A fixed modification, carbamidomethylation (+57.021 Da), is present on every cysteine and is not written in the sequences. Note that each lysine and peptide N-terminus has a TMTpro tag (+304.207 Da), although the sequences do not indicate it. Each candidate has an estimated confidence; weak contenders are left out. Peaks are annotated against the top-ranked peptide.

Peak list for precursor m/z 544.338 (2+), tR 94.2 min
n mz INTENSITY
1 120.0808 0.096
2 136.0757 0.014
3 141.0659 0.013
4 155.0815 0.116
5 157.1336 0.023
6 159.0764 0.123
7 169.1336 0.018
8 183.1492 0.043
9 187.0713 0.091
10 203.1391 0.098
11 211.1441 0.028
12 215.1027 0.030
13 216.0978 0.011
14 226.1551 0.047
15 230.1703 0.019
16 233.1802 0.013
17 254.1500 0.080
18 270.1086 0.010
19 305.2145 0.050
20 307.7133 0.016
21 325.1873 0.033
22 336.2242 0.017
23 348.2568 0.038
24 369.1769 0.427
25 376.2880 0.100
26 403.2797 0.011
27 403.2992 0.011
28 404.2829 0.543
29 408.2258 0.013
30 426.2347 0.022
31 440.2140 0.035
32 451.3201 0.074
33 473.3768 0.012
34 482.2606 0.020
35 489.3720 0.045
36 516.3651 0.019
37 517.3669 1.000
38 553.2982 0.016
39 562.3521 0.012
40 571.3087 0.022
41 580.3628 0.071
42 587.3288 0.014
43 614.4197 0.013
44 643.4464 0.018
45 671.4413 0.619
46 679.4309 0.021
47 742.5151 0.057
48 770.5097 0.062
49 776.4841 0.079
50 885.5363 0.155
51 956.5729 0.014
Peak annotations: 203.1391 y2 +AL; 571.3087 y6; 404.2829 b1 +V; 517.3669 b2 +L; 614.4197 b3 +P; 671.4413 b4 +G; 770.5097 b5 +V; 885.5363 b6 +D; 956.5729 b7 +A; 553.2982 y6-18; 376.2880 a1; 489.3720 a2; 643.4464 a4; 742.5151 a5; 155.0815 internal-PG; 159.0764 internal-DA-28; 183.1492 internal-LP-28; 187.0713 internal-DA; 211.1441 internal-LP; 215.1027 internal-VD; 254.1500 internal-PGV; 369.1769 internal-PGVD; 440.2140 internal-PGVDA; 305.2145 intact tag
Peptide: VLPGVDAL (prob. 99%)
Modifications: only the fixed ones
Calculated monoisotopic mass: 1086.6610 Da
Explained intensity: 84%
Backbone bonds with an ion: 7 of 7
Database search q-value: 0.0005
Peptide ends: one end was not made by the enzyme
Order not fixed by the main ion series: none

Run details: The specimen is from Rattus norvegicus. Conditions of this sample: material: hippocampus; time: aged (70 weeks old at start); tmt mix: ethanol gavage and water gavage rats; fraction: 4. The digesting enzyme was trypsin. Tandem mass spectra were obtained on Q Exactive HF.